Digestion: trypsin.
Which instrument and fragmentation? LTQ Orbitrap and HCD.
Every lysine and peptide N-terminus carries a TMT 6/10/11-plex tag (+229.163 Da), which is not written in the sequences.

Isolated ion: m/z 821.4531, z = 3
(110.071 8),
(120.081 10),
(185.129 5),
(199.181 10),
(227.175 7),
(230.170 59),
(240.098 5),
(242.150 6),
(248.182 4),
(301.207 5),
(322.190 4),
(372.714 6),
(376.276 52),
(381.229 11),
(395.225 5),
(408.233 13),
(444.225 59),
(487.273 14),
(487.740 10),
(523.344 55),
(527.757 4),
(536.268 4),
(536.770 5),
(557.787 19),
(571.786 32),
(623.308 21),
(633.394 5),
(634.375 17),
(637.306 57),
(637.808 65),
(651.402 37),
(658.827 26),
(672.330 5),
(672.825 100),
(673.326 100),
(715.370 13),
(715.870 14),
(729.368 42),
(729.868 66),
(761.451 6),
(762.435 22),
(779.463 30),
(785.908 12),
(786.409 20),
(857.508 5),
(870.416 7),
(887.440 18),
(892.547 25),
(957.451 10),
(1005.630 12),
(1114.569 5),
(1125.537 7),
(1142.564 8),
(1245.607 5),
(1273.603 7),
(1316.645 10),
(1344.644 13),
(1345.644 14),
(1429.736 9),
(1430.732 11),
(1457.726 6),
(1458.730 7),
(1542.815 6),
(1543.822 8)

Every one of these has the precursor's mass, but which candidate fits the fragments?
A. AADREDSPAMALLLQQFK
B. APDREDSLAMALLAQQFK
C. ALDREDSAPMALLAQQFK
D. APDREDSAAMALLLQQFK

A, sequence AADREDSPAMALLLQQFK.

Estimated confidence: firm
Fragment ions:
120.081: immonium F
185.129: AL internal
199.181: LL-28 internal
227.175: LL internal
230.170: intact tag
242.150: LQ internal
301.207: b1
322.190: b4^2
376.276: y1
444.225: b6^2
487.273: b3
487.740: b7^2
523.344: y2
527.757: b8-17^2
536.268: b8^2
536.770: b8^2 13C
571.786: b9^2
633.394: y3-18
634.375: y3-17
637.306: b10^2
637.808: b10^2 13C
651.402: y3
672.825: b11^2
673.326: b11^2 13C
729.368: b12^2
729.868: b12^2 13C
761.451: y4-18
762.435: y4-17
779.463: y4
785.908: b13^2
786.409: b13^2 13C
870.416: b6-17
887.440: b6
892.547: y5
957.451: b7-17
1005.630: y6
1114.569: a9
1125.537: b9-17
1142.564: b9
1245.607: a10
1273.603: b10
1316.645: a11
1344.644: b11
1345.644: b11 13C
1429.736: a12
1430.732: a12 13C
1457.726: b12
1458.730: b12 13C